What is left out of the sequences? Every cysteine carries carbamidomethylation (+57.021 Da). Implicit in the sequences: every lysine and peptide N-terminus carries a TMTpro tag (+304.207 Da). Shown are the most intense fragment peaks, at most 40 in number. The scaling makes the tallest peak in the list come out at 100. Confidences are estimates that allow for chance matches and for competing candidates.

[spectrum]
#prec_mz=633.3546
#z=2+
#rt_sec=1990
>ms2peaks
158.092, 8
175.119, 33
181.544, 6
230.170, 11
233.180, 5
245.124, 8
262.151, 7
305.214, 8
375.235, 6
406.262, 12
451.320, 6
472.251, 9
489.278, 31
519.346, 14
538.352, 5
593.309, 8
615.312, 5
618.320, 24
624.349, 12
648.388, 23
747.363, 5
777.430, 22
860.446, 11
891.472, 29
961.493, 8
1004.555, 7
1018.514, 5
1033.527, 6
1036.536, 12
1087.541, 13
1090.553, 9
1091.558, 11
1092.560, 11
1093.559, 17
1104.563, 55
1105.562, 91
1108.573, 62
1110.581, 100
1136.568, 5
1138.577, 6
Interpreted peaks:
m/z 175.119: y1 +R
m/z 262.151: y2 +S
m/z 375.235: y3 +L
m/z 489.278: y4 +N
m/z 618.320: y5 +E
m/z 747.363: y6 +E
m/z 860.446: y7 +L
m/z 406.262: b1 +T
m/z 519.346: b2 +L
m/z 648.388: b3 +E
m/z 777.430: b4 +E
m/z 891.472: b5 +N
m/z 1004.555: b6 +L
m/z 158.092: y1-NH3
m/z 245.124: y2-NH3
m/z 472.251: y4-NH3
m/z 624.349: prec-H2O++
m/z 305.214: tag ion
Ranking: {"TLEENLSR": "99%"}
Modified residues: only the fixed ones
Elemental formula: C47[13C]7H93N13[15N]2O19
Calculated mass: 1264.6948 Da
Mass error: -0.1 ppm
Protein match: Laminin subunit alpha-1 (Lama1, P19137)
Position in protein: 2097-2104
Precursor neutral mass: 1264.695 Da

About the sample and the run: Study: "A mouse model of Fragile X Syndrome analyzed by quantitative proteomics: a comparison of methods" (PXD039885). The material is from Mus musculus. The sample: material: cerebellum; tmt mix: wild type and Fmr1 knockout. Proteolytic enzyme: trypsin. Fragmentation by HCD; spectra measured on Orbitrap Eclipse.